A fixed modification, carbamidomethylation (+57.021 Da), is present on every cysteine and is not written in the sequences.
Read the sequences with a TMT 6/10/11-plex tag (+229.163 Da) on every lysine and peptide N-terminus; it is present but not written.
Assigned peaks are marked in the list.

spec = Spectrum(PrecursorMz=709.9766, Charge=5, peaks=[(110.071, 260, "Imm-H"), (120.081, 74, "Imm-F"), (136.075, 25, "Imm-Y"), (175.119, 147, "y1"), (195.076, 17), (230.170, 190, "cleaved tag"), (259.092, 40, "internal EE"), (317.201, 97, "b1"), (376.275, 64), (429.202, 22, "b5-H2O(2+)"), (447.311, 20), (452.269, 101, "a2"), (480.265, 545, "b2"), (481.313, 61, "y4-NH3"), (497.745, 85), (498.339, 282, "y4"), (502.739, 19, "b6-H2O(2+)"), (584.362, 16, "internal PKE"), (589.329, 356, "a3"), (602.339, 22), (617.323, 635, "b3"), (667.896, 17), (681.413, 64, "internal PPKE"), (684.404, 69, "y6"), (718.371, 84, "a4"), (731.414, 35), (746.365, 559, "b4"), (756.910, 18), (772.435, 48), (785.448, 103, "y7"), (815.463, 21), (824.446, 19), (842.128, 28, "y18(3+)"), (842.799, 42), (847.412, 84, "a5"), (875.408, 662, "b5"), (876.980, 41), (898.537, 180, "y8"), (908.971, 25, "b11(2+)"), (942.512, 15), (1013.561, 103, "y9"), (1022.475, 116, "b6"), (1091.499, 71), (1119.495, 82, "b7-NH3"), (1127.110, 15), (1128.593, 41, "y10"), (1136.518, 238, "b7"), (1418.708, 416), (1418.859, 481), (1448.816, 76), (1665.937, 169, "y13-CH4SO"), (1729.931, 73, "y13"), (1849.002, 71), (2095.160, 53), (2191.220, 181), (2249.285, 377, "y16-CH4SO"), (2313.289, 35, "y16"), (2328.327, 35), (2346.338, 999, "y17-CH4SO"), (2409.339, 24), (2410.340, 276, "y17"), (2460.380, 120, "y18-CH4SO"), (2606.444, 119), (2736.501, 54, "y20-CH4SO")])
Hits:
1) SYHEEFNPPKEPM(ox)KDDITGEPLIR, 0.99
Modified residues: oxidation on M13
Mass error: -0.4 ppm
Explained intensity: 79%
Cleavages seen: 16 of 23
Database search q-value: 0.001
From protein: Adenylate kinase 2, mitochondrial (AK2, P54819)
Protein's organism: Homo sapiens
Precursor neutral mass: 3544.847 Da
Stretches of unproven order: P9-E11, P12-K14, G19-E20, P21-I23

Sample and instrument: The sample is from Homo sapiens. Sample details: strain: hiPSC-derived retinal pigment epithelium (from IMR-90 fibroblast iPSCs); material: cells. For digestion, trypsin was used. The mass spectrometer used for acquisition was Q Exactive. The software merged each recognised isotope cluster into one peak at charge 1.